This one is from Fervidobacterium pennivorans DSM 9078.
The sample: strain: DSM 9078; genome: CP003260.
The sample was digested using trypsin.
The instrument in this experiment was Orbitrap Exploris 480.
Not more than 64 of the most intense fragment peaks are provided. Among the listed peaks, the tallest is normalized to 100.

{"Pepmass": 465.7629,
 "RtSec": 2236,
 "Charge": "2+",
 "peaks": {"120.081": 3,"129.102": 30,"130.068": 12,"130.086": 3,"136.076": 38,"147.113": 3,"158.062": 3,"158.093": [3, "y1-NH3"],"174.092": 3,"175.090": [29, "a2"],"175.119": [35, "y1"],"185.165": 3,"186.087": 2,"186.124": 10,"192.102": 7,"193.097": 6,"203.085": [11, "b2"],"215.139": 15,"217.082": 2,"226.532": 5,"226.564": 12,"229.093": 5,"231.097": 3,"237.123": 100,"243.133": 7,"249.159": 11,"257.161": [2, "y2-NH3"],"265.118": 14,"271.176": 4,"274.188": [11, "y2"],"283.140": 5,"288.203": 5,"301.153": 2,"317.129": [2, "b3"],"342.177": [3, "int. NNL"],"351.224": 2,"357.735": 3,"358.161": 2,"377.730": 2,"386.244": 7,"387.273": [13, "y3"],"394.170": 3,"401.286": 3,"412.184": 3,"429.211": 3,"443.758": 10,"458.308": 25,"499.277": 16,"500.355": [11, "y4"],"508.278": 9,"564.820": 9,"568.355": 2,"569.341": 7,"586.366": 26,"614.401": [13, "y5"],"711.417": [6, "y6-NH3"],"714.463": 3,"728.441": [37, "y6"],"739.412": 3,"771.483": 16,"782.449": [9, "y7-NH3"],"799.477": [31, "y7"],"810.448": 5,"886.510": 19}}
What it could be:
- MANNLIVR	secure, 99%
PTMs: none
Formula: C39H71N13O11S
Theoretical neutral mass: 929.5117 Da
Explained intensity: 30%
Backbone bonds with an ion: 7 of 7
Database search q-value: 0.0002
Species: Fervidobacterium pennivorans
Stretches of unproven order: none